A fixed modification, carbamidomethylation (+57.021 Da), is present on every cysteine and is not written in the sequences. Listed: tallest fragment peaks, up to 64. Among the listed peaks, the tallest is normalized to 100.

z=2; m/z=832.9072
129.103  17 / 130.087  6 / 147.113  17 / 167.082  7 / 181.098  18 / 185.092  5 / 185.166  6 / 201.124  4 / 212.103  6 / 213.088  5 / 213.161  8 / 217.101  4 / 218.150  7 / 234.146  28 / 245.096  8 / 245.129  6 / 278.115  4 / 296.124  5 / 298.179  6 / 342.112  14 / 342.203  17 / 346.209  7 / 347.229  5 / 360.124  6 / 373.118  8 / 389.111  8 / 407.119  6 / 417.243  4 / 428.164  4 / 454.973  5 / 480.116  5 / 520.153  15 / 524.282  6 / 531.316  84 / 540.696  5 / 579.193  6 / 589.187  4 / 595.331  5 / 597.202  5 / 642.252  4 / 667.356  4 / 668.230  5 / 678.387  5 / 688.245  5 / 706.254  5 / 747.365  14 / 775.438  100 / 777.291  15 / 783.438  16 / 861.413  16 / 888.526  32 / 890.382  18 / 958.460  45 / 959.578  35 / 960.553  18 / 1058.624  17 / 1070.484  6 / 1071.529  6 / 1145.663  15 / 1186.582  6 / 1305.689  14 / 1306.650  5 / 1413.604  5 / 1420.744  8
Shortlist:
1. M(+15.99)PDCSVALPFPSISK - high, 99%
Mods: oxidation on M1
Calculated monoisotopic mass: 1663.7950 Da
Error: +2.9 ppm
From protein: Mediator of DNA damage checkpoint protein 1 (MDC1, Q14676)
Location: 59-73
Taxon: Homo sapiens
Precursor neutral mass: 1663.800 Da
Stretches of unproven order: M1-P2, P11-S12
Fragment assignments:
129.103  17 y1-H2O / 130.087  6 y1-NH3 / 147.113  17 y1 / 167.082  7 int. PS-H2O / 181.098  18 b2-CH4SO / 185.092  5 int. PS / 185.166  6 ? / 201.124  4 int. SI / 212.103  6 ? / 213.088  5 int. PD / 213.161  8 ? / 217.101  4 a2 / 218.150  7 ? / 234.146  28 y2 / 245.096  8 b2 / 245.129  6 int. PF / 278.115  4 ? / 296.124  5 b3-CH4SO / 298.179  6 int. PSI / 342.112  14 b3-H2O / 342.203  17 ? / 346.209  7 ? / 347.229  5 y3 / 360.124  6 b3 / 373.118  8 int. PDC / 389.111  8 ? / 407.119  6 ? / 417.243  4 ? / 428.164  4 ? / 454.973  5 ? / 480.116  5 ? / 520.153  15 b4 / 524.282  6 ? / 531.316  84 y5 / 540.696  5 ? / 579.193  6 ? / 589.187  4 ? / 595.331  5 ? / 597.202  5 ? / 642.252  4 ? / 667.356  4 ? / 668.230  5 ? / 678.387  5 y6 / 688.245  5 b6-H2O / 706.254  5 b6 / 747.365  14 ? / 775.438  100 y7 / 777.291  15 b7 / 783.438  16 ? / 861.413  16 ? / 888.526  32 y8 / 890.382  18 b8 / 958.460  45 ? / 959.578  35 ? / 960.553  18 ? / 1058.624  17 y10 / 1070.484  6 ? / 1071.529  6 ? / 1145.663  15 y11 / 1186.582  6 ? / 1305.689  14 y12 / 1306.650  5 ? / 1413.604  5 ? / 1420.744  8 ?

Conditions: Organism: Homo sapiens. Sample conditions: strain: HEK293T; material: cells; method: Q Exactive, data-dependent MS/MS. Protein cleavage by trypsin. Note that fragmentation was by HCD.